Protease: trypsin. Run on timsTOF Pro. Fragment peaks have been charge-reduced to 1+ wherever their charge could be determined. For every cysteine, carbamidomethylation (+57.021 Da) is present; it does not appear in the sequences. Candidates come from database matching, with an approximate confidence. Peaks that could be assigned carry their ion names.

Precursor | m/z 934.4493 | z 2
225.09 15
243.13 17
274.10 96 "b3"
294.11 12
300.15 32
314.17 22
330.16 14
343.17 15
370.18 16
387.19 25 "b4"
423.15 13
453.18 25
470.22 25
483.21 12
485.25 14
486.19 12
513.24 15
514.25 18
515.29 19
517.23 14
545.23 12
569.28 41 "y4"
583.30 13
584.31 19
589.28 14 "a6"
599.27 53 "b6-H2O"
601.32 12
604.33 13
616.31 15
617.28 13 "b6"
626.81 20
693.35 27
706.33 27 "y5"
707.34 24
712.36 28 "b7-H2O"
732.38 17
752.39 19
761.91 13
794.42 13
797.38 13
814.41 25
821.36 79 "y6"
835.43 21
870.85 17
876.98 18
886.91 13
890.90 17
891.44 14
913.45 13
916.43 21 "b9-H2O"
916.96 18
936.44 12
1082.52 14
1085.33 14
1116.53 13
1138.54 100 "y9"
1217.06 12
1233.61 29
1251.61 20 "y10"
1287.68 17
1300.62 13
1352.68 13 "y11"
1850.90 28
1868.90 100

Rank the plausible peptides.
SDALETLGFLN(deam)HYQMK - highly likely, 95%

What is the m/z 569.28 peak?
The peak at m/z 569.28 is assigned to y4, which represents the last 4 residues (YQMK), charge 1+.